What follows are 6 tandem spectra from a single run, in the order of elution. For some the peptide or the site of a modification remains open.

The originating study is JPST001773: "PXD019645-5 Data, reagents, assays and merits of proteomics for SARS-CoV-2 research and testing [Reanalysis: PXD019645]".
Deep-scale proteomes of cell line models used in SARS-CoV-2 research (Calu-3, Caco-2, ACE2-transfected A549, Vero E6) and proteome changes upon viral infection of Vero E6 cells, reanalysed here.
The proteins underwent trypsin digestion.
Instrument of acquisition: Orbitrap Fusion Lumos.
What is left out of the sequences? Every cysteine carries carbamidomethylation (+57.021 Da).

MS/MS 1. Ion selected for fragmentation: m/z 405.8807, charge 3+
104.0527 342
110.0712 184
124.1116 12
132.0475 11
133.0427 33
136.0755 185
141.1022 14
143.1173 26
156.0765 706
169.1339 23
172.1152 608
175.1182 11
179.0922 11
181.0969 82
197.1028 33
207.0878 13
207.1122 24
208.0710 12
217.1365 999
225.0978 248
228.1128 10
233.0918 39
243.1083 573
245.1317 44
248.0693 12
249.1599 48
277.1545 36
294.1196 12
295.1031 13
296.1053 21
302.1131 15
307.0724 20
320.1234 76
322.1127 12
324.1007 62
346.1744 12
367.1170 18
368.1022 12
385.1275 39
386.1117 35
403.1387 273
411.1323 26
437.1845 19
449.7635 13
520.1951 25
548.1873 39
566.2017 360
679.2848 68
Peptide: not identified
Measured neutral mass: 1214.620 Da

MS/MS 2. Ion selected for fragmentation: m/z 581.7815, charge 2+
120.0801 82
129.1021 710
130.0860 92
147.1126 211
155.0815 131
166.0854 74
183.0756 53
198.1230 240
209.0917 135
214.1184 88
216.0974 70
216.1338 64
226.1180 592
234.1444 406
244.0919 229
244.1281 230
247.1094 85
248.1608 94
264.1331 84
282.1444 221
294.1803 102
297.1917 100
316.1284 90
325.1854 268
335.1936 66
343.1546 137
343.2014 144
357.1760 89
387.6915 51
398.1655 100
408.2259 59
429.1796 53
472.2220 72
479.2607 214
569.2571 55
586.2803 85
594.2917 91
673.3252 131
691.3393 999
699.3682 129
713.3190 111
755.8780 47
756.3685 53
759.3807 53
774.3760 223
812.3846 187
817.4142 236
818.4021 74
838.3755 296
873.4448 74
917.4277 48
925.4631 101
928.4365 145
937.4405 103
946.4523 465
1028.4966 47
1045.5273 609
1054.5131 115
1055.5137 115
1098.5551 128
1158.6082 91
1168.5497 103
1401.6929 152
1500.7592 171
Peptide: unknown
Measured neutral mass: 1161.548 Da

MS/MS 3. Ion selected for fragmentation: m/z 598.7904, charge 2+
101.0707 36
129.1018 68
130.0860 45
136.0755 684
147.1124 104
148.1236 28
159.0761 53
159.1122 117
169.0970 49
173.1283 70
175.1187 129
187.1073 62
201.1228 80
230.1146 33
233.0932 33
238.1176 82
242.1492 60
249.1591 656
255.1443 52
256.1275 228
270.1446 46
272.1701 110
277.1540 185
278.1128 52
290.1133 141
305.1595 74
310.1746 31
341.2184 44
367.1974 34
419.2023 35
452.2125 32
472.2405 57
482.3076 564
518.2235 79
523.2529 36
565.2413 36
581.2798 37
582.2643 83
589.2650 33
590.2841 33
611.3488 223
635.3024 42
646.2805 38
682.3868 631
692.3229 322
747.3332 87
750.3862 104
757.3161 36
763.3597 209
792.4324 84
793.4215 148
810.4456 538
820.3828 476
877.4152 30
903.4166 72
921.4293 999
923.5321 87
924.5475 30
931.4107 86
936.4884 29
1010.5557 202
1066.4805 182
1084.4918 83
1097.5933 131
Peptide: no peptide assigned
Measured neutral mass: 1195.566 Da

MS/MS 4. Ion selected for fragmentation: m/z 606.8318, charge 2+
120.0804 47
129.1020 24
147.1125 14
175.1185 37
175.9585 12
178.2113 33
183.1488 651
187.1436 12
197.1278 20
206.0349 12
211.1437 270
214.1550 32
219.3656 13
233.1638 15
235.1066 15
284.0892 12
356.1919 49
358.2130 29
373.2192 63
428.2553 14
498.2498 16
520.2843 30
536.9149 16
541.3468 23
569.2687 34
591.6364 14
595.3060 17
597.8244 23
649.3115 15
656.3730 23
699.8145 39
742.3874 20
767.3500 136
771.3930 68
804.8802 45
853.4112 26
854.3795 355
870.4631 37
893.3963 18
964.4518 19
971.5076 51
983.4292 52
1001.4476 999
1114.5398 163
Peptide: no confident match
Measured neutral mass: 1211.649 Da

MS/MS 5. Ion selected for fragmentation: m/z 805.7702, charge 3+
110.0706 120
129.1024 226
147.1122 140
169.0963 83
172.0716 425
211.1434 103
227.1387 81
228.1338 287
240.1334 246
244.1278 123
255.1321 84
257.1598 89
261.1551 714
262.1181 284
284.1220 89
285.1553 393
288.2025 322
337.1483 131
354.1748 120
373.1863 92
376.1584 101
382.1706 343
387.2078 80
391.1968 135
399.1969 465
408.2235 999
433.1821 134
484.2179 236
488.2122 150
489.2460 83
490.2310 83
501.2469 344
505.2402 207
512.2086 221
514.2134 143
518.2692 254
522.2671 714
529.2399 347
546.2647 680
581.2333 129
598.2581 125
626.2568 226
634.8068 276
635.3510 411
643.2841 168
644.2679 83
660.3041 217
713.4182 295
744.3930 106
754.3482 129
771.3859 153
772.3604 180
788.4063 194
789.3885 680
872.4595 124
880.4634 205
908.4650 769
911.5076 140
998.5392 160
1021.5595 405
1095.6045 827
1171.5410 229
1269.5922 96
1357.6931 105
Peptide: none found
Measured neutral mass: 2414.289 Da

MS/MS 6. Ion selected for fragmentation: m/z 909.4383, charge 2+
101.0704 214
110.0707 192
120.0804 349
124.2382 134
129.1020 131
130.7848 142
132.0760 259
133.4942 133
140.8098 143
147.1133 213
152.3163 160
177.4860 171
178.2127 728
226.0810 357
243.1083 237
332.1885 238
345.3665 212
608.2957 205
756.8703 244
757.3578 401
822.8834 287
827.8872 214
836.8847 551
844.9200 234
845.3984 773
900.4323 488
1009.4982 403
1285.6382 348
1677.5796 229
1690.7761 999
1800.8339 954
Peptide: not identified
Measured neutral mass: 1816.862 Da